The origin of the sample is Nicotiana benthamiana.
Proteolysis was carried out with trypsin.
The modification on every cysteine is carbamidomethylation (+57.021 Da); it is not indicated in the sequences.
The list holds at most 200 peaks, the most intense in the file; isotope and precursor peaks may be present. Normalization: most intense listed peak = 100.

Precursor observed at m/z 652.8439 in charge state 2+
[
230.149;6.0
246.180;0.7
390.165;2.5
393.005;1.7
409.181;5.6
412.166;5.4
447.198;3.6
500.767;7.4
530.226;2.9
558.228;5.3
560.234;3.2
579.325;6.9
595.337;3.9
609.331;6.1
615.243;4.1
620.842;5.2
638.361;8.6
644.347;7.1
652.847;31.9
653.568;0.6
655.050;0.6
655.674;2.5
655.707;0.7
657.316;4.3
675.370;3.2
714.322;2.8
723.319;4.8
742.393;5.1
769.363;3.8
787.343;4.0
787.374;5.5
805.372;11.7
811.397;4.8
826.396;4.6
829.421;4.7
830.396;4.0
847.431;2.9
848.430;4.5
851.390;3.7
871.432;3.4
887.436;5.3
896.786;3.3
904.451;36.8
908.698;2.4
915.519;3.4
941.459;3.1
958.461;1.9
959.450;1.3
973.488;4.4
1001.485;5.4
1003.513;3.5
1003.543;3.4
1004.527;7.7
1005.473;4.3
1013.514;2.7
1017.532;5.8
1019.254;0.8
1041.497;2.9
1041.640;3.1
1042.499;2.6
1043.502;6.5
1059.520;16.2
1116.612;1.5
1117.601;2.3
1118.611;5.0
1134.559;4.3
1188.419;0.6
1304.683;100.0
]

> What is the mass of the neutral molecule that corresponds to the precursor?
1303.673 Da [(m/z − 1.00728) × 2].

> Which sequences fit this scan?
STLVGHDTFTKV
Assignment confidence: 0.99
Next best: none close

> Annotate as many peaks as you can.
246.180 -> y2 | 595.337 -> y5 | 847.431 -> y7 | 904.451 -> y8 | 1003.513 -> y9 | 1116.612 -> y10 | 609.331 -> y11++ | 811.397 -> b8 | 958.461 -> b9 | 1059.520 -> b10 | 829.421 -> y7-H2O | 830.396 -> y7-NH3 | 887.436 -> y8-NH3 | 1041.497 -> b10-H2O | 652.847 -> p++ | 1304.683 -> p | 409.181 -> internal VGHD | 1042.499 -> b10-H2O M+1

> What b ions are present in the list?
b8, b9 and b10.

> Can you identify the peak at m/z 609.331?
m/z 609.331 represents y11++, namely the last 11 residues (TLVGHDTFTKV), charge 2+.

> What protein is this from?
Streptavidin (P22629, Streptomyces avidinii), residues 146 to 157.

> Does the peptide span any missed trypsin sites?
1, on the C-terminal side of K11.